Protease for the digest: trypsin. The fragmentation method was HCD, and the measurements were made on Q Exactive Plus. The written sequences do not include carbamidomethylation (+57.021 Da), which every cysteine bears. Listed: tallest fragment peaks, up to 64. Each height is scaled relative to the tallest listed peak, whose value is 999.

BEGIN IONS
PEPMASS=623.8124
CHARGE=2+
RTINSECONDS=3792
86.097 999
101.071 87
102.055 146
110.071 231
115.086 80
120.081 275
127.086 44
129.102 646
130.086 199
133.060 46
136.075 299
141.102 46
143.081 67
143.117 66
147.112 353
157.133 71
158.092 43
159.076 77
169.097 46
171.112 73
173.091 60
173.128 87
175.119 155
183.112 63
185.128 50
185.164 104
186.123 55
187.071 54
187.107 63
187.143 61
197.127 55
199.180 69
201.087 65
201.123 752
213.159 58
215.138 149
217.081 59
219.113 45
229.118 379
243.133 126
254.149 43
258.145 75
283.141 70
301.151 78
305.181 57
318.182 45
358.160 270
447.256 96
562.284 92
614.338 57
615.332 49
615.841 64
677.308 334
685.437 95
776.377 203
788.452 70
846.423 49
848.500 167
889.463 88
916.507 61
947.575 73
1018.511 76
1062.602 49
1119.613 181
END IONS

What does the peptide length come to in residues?
11 amino acid residues.

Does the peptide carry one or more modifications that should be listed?
No modifications to list.

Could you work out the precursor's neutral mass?
Neutral mass = 2 × (m/z − 1.00728) = 1245.610 Da.

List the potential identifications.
{"DIELVDDSNVK": "99%"}

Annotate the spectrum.
86.097 -> immonium L/I, 102.055 -> immonium E, 129.102 -> y1-18, 130.086 -> y1-17, 147.112 -> y1, 185.164 -> LV-28 internal, 201.123 -> a2, 213.159 -> LV internal, 215.138 -> IE-28 internal, 229.118 -> b2, 243.133 -> IE internal, 283.141 -> SNV-18 internal, 301.151 -> SNV internal, 358.160 -> b3, 447.256 -> y4, 562.284 -> y5, 677.308 -> y6, 776.377 -> y7, 889.463 -> y8, 1018.511 -> y9

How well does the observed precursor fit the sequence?
Calc. m/z 623.8117, error +1.1 ppm.

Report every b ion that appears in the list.
b2 and b3.

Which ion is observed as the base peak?
The ion observed at m/z 86.097 is immonium L/I. It represents the immonium ion of leucine or isoleucine.

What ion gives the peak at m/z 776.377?
The ion y7 gives the peak at m/z 776.377; it corresponds to the last 7 residues (VDDSNVK), charge 1+.